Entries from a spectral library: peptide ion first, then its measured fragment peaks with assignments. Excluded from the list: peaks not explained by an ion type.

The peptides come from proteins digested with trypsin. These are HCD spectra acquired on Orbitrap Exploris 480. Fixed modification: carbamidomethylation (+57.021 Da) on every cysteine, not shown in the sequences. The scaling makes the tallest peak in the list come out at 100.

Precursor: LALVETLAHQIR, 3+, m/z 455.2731
157.1314, int 100 a2;
175.1173, int 17 y1;
185.1261, int 63 b2;
369.2169, int 15 y6++;
416.2565, int 21 y3;
475.2616, int 15 y8-H2O++;
475.7550, int 18 y8-NH3++;
553.3165, int 32 y4;
624.3461, int 59 y5;
737.4346, int 27 y6;
838.4783, int 38 y7;
967.5229, int 47 y8
Match confidence: 0.99